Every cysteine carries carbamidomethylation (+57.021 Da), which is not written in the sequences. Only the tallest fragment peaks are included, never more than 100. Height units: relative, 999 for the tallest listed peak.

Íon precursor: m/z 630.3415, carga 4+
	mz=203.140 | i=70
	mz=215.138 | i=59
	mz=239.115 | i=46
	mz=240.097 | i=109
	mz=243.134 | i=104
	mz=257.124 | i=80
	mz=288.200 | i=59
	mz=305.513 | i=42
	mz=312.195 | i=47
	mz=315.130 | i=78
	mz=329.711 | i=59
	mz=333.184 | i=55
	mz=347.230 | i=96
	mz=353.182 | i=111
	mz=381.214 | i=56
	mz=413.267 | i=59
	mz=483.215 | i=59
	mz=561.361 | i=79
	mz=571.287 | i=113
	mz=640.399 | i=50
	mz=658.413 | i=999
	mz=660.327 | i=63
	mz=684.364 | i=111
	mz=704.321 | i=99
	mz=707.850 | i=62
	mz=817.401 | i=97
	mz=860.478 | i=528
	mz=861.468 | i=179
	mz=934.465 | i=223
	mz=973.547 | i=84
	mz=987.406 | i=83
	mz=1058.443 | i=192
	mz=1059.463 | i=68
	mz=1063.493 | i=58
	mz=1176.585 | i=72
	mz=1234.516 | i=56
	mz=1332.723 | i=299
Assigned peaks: 215.138 -> int(TL) | 239.115 -> b2-H2O | 240.097 -> b2-NH3 | 243.134 -> int(LE) | 257.124 -> b2 | 329.711 -> y6 2+ | 347.230 -> y3 | 353.182 -> b3-NH3 | 561.361 -> y5 | 640.399 -> y6-H2O | 658.413 -> y6 | 707.850 -> b12-H2O 2+ | 860.478 -> y8
Peptide: QQLESYIGRVEEIISDPTLSLK [fairly confident, 90%]
Modified residues: none
Theoretical neutral mass: 2517.3326 Da
Precursor error: +1.7 ppm
Bond coverage: 5 of 21
Observed mass: 2517.337 Da

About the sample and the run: The sample material stems from Verticillium dahliae JR2. Conditions of this sample: strain: JR2; material: mycelium; medium: potato dextrose medium; time: 72 h growth; extract: GFP-Trap affinity pull-down. Enzyme used for proteolysis: trypsin. Measured on Q Exactive HF. Multiply charged fragments may be listed at their singly charged m/z, since the data were charge-deconvoluted.